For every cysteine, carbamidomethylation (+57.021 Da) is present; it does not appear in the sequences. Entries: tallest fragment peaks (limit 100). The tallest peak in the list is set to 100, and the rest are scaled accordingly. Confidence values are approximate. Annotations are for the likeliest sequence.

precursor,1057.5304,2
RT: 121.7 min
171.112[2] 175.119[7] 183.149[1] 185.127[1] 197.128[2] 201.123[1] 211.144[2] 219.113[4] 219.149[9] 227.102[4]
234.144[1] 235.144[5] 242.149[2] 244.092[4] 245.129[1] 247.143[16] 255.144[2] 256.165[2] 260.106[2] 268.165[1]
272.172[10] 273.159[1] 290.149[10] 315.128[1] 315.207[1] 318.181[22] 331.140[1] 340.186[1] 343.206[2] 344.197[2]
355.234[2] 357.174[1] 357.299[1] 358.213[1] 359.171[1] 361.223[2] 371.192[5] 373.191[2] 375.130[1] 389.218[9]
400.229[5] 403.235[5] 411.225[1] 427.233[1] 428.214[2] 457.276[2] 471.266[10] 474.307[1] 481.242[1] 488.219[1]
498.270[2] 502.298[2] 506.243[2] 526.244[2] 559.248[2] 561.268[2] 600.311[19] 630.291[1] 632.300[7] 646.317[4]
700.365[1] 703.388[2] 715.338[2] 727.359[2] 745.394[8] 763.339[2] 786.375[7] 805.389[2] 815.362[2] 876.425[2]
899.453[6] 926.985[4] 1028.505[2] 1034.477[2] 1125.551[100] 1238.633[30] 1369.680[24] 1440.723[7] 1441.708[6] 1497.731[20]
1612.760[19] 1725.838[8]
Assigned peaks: [(1125.551, "y11+"), (1238.633, "y12+"), (1369.680, "y13+"), (318.181, "b3+"), (1497.731, "y15+"), (600.311, "y6+"), (1612.760, "y16+"), (247.143, "b2+"), (471.266, "y5+"), (290.149, "internal FAA"), (272.172, "y2+"), (219.149, "a2+"), (389.218, "b4+"), (1725.838, "y17+"), (745.394, "b8+"), (786.375, "y8+"), (1440.723, "y14+"), (175.119, "y1+"), (899.453, "y9+"), (403.235, "internal FAAL"), (400.229, "y4+"), (371.192, "internal AALD"), (219.113, "internal FA"), (244.092, "internal DGA"), (227.102, "internal PE"), (876.425, "b9+"), (715.338, "y7+"), (255.144, "y2-NH3+"), (506.243, "y10-NH3++"), (256.165, "internal AAL"), (361.223, "a4+"), (211.144, "internal LP"), (502.298, "b5+"), (260.106, "internal GAM"), (343.206, "y3+"), (1028.505, "y10+"), (373.191, "internal GAML"), (474.307, "a5+"), (357.174, "internal ALDG"), (245.129, "internal ML"), (340.186, "internal LPE"), (411.225, "internal PEIA"), (375.130, "internal DGAM"), (183.149, "internal LP-CO"), (185.127, "internal AL")]
Peptide call: VFAALDGAMLPEIADEAGAPR (0.99)
Molecular formula: C93H148N24O30S
Theoretical neutral mass: 2113.0514 Da
Error: -2.4 ppm
Intensity explained: 84%
Cleavages seen: 19 of 20
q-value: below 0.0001
Protein: M23/M37 peptidase/aminotransferase, class III (SPO0791, Q5LVB1)
Location: 77-97
Organism: Ruegeria pomeroyi

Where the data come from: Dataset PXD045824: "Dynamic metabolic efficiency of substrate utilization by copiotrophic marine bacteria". Species in the dataset: Alteromonas macleodii and Ruegeria pomeroyi DSS-3. Experimental condition: strain: DSS-3; material: cells; medium: acetate. Proteins were subjected to digestion with trypsin. What were the spectra measured on? Orbitrap Fusion.